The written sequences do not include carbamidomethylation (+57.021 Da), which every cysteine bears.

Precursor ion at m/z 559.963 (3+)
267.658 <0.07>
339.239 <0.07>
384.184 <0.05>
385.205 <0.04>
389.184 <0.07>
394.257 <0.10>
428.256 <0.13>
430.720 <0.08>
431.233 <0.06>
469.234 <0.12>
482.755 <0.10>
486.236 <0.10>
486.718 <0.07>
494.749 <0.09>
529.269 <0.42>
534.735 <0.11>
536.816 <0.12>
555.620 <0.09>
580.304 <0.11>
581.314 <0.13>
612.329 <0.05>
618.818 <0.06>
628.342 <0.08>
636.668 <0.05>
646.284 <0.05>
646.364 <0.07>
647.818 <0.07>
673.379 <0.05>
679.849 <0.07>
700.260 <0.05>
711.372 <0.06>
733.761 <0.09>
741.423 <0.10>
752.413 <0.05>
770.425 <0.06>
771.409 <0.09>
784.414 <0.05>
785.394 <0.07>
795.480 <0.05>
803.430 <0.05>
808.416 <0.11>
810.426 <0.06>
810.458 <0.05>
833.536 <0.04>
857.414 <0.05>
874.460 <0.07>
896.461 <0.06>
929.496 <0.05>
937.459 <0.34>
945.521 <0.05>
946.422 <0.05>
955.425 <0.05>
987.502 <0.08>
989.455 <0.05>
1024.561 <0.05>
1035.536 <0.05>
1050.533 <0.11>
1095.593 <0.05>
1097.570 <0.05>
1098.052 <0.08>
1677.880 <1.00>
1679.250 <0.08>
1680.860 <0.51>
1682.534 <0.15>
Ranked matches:
  HK(hib)DIIDELVTSGHK - 0.35
  none of these - 0.65
Measured neutral mass: 1676.867 Da
Matched peaks:
469.23 b7 2+
529.27 y5
580.30 b4
628.34 y6
741.42 y7
808.42 b6
937.46 b7
1050.53 b8
1677.88 p

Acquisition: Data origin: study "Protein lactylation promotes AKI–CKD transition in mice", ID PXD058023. The sample is from Mus musculus. Recorded for this sample: material: kidney. Digestion was done with trypsin. MS instrument: timsTOF Pro. Charge deconvolution was applied to those fragments whose charge was readable.